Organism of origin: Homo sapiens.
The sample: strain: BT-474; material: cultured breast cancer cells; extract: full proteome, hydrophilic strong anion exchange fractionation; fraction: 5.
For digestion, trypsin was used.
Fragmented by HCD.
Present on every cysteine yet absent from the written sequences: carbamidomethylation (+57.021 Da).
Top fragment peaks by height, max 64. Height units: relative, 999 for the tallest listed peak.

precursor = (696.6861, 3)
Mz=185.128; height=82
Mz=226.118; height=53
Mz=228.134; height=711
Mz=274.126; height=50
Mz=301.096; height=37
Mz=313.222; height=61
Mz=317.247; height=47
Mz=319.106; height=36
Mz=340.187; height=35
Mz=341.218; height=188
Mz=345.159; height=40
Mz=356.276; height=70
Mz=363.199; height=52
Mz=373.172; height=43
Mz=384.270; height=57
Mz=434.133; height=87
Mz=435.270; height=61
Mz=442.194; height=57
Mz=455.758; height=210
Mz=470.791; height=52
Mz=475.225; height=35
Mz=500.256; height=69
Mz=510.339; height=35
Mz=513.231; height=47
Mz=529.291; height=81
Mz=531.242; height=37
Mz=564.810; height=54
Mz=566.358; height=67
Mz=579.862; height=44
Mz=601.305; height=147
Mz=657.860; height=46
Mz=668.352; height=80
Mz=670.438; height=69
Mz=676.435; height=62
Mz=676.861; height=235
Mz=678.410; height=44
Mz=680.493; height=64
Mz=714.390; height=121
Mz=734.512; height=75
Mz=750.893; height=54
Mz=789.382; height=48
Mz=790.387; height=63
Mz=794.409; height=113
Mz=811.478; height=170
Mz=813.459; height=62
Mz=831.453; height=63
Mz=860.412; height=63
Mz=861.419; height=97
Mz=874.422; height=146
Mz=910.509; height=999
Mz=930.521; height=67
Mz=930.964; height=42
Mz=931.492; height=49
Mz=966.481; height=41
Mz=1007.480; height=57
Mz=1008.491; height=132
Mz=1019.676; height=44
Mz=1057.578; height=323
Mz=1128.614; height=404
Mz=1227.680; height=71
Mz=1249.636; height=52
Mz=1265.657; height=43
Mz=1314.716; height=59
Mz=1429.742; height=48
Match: [Carbamyl]-LALCSADSVAFPVLTHSTR
ID confidence: 99%
PTMs: carbamylation on the N-terminus
Error: -5.0 ppm
Explained intensity: 66%
Cleavages seen: 16 of 18
Protein match: GTPase-activating protein and VPS9 domain-containing protein 1 (GAPVD1, Q14C86)
Position in protein: 1126-1144
Species: Homo sapiens
Observed mass: 2087.036 Da
What each peak is: y8 910.509, b2 228.134, y10 1128.614, y9 1057.578, y8 2+ 455.758, b3 341.218, y5 601.305, y16 2+ 874.422, y6 714.390, y15 2+ 794.409, int(CSAD) 434.133, int(AL) 185.128, y9 2+ 529.291, y11 1227.680, y4 500.256, y7 813.459, a3 313.222, y12 1314.716, y10 2+ 564.810, y14 2+ 750.893, y3 363.199, y13 1429.742, y12 2+ 657.860, int(ADSV) 373.172, y17 2+ 930.964, y18 2+ 966.481, int(ALC) 345.159, int(CSA-H2O) 301.096, int(CSA) 319.106